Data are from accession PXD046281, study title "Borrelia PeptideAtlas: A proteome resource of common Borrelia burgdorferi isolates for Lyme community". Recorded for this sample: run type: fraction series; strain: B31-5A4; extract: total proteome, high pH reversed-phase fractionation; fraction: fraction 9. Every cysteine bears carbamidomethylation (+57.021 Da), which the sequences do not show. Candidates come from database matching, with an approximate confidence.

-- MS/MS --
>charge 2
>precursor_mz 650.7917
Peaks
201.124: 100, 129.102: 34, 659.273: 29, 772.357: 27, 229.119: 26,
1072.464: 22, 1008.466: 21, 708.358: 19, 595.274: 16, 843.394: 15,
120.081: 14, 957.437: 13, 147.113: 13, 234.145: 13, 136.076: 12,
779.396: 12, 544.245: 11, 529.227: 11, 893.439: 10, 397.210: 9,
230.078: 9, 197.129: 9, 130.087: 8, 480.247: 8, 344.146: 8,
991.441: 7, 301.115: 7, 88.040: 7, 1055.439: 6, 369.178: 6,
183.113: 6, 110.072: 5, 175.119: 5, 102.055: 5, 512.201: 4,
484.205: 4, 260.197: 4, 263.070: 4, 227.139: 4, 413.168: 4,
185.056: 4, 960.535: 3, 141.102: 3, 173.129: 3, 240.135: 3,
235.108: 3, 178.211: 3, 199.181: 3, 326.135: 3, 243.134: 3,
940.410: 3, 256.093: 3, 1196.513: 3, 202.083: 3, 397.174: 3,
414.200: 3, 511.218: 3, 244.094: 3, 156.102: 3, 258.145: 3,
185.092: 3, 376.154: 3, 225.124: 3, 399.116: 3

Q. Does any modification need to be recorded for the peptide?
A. Yes. Mods: oxidation on M8.

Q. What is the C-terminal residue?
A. Lysine, symbol K.

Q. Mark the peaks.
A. 147.113 (y1 +K); 234.145 (y2 +S); 397.210 (y3 +Y); 544.245 (y4 +M[+15.9949]); 659.273 (y5 +D); 772.357 (y6 +L); 843.394 (y7 +A); 957.437 (y8 +N); 1072.464 (y9 +D); 229.119 (b2 +DL); 344.146 (b3 +D); 529.227 (b5 +NA); 129.102 (y1-H2O); 130.087 (y1-NH3); 480.247 (y4-CH4SO); 595.274 (y5-CH4SO); 708.358 (y6-CH4SO); 779.396 (y7-CH4SO); 893.439 (y8-CH4SO); 940.410 (y8-NH3); 1008.466 (y9-CH4SO); 1055.439 (y9-NH3); 326.135 (b3-H2O); 511.218 (b5-H2O); 512.201 (b5-NH3); 88.040 (a1); 201.124 (a2); 202.083 (internal-DN-CO); 230.078 (internal-DN); 263.070 (internal-DM[+15.9949]); 301.115 (internal-DNA); 376.154 (internal-LDM[+15.9949]); 414.200 (internal-LDNA); 136.076 (Imm-Y)

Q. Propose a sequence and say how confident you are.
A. DLDNALDM[+15.9949]YSK, 99%

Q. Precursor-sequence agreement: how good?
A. Using the theoretical m/z of 650.7899, one obtains an error of +2.7 ppm.

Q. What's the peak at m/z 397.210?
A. m/z 397.210 = y3; the last 3 residues (YSK), charge 1+.

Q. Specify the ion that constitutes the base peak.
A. m/z 201.124 corresponds to a2, i.e. the first 2 residues (DL), charge 1+, minus CO.